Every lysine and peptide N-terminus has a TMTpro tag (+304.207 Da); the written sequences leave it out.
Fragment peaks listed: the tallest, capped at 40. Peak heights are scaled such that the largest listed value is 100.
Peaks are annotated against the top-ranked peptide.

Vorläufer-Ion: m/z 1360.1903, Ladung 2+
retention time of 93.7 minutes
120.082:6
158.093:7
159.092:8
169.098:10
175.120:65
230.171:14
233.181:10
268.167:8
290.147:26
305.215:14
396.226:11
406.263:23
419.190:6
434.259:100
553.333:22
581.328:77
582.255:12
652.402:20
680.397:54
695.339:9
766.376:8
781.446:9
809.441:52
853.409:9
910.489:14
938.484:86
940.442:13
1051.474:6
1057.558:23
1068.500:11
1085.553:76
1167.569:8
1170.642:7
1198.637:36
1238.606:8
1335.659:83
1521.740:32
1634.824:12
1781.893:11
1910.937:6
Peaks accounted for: 175.120 is y1 +R; 290.147 is y2 +D; 419.190 is y3 +E; 582.255 is y4 +Y; 695.339 is y5 +L; 766.376 is y6 +A; 853.409 is y7 +S; 940.442 is y8 +S; 1068.500 is y9 +Q; 1167.569 is y10 +V; 1238.606 is y11 +A; 1335.659 is y12 +P; 1521.740 is y13 +W; 1634.824 is y14 +I; 1781.893 is y15 +F; 1910.937 is y16 +E; 434.259 is b1 +E; 581.328 is b2 +F; 680.397 is b3 +V; 809.441 is b4 +E; 938.484 is b5 +E; 1085.553 is b6 +F; 1198.637 is b7 +I; 158.093 is y1-NH3; 1051.474 is y9-NH3; 406.263 is a1; 553.333 is a2; 652.402 is a3; 781.446 is a4; 910.489 is a5; 1057.558 is a6; 1170.642 is a7; 169.098 is int. PA; 268.167 is int. PAV; 396.226 is int. PAVQ; 120.082 is imm(F); 159.092 is imm(W); 305.215 is cleaved tag
Assignment: EFVEEFIWPAVQSSALYEDR
Match confidence: secure
Calculated monoisotopic mass: 2718.3502 Da; Precursor error: +5.8 ppm; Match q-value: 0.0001; Species: Mus musculus; Measured neutral mass: 2718.366 Da

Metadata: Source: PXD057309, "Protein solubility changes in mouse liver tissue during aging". The sample is from Mus musculus. The sample: run type: fraction series; material: liver; fraction: 48. Proteolytic enzyme: trypsin. Fragmentation: HCD; instrument: Orbitrap Exploris 480.